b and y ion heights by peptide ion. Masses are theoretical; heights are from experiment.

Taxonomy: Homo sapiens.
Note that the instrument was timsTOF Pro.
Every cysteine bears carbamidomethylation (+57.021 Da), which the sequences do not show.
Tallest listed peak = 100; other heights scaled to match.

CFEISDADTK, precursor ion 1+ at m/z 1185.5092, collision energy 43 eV
- 248.1605,100 (y(2))
- 434.2245,83 (y(4))
- 549.2515,51 (y(5))
- 752.2920,77 (b(6))
- 1039.4037,84 (b(9))

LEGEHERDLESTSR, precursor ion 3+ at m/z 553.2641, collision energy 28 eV
- 426.2039,81 (b(7) 2+)
- 450.2307,75 (y(4))
- 566.2569,44 (b(5))
- 579.2733,48 (y(5))
- 692.3574,49 (y(6))
- 708.3291,100 (y(12) 2+)
- 772.8504,77 (y(13) 2+)

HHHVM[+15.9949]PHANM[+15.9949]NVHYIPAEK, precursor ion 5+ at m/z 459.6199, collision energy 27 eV
- 275.1251,100 (b(2))
- 347.1925,34 (y(3))
- 378.1739,58 (b(6) 2+)
- 412.1840,41 (b(3))
- 429.2294,72 (y(7) 2+)
- 444.2453,63 (y(4))
- 478.7636,67 (y(8) 2+)
- 511.2524,73 (b(4))
- 539.2434,21 (b(9) 2+)
- 557.3293,41 (y(5))
- 658.2878,58 (b(5))
- 701.8428,38 (y(12) 2+)
- 857.4516,25 (y(7))
- 963.4366,7 (b(8))

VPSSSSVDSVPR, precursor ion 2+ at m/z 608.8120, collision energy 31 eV
- 371.1925,7 (b(4))
- 371.2401,38 (y(3))
- 458.2245,33 (b(5))
- 458.2722,56 (y(4))
- 545.2566,60 (b(6))
- 573.2991,63 (y(5))
- 672.3675,45 (y(6))
- 759.3519,39 (b(8))
- 759.3995,58 (y(7))
- 846.4316,71 (y(8))
- 933.4636,45 (y(9))
- 945.4524,35 (b(10))
- 1020.4956,100 (y(10))
- 1117.5483,61 (y(11))

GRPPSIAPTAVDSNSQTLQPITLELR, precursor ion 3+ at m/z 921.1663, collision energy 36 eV
- 417.2456,88 (y(3))
- 530.3297,87 (y(4))
- 631.3774,59 (y(5))
- 679.3886,78 (b(7))
- 725.8679,98 (b(15) 2+)
- 840.4210,78 (b(17) 2+)
- 841.5142,71 (y(7))
- 896.9630,52 (b(18) 2+)
- 943.0049,39 (y(17) 2+)
- 948.5261,64 (b(10))
- 960.9923,73 (b(19) 2+)
- 969.5728,49 (y(8))
- 1042.0552,100 (y(19) 2+)
- 1066.0608,33 (b(21) 2+)
- 1082.6569,53 (y(9))

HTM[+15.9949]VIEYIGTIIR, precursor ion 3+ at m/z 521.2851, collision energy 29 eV
- 288.2030,14 (y(2))
- 386.1493,30 (b(3))
- 401.2871,33 (y(3))
- 485.2177,20 (b(4))
- 502.2495,17 (b(8) 2+)
- 502.3347,17 (y(4))
- 559.3562,100 (y(5))
- 598.3018,27 (b(5))
- 672.4403,32 (y(6))
- 727.3444,46 (b(6))
- 835.5036,30 (y(7))
- 890.4077,23 (b(7))
- 964.5462,17 (y(8))

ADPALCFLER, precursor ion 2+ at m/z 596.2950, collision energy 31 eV
- 284.1241,41 (b(3))
- 355.1612,29 (b(4))
- 417.2456,32 (y(3))
- 468.2453,39 (b(5))
- 564.3140,28 (y(4))
- 628.2759,39 (b(6))
- 724.3447,100 (y(5))
- 837.4287,70 (y(6))
- 908.4658,35 (y(7))
- 1005.5186,19 (y(8))

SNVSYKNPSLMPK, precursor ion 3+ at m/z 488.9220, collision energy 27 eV
- 244.1656,100 (y(2))
- 336.6911,74 (y(6) 2+)
- 489.2380,77 (b(9) 2+)
- 551.2460,84 (b(5))
- 582.8077,79 (y(10) 2+)
- 672.3749,63 (y(6))
- 679.3409,58 (b(6))
- 786.4178,36 (y(7))
- 793.3839,55 (b(7))

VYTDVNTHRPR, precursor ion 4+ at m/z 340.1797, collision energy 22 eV
- 263.1390,31 (b(2))
- 272.1717,64 (y(2))
- 333.6934,54 (y(5) 2+)
- 390.7148,100 (y(6) 2+)
- 440.2490,75 (y(7) 2+)
- 497.7625,61 (y(8) 2+)
- 548.2863,50 (y(9) 2+)
- 565.3317,42 (y(4))
- 666.3794,35 (y(5))
- 780.4224,43 (y(6))

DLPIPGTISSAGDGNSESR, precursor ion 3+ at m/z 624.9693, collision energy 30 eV
- 326.1711,47 (b(3))
- 439.2551,36 (b(4))
- 478.2256,56 (y(4))
- 592.2686,56 (y(5))
- 649.2900,56 (y(6))
- 717.8264,94 (y(15) 2+)
- 764.3170,76 (y(7))
- 807.4611,94 (b(8))
- 821.3384,69 (y(8))
- 892.3755,84 (y(9))
- 979.4075,100 (y(10))
- 981.5251,40 (b(10))
- 1066.4396,58 (y(11))
- 1179.5237,24 (y(12))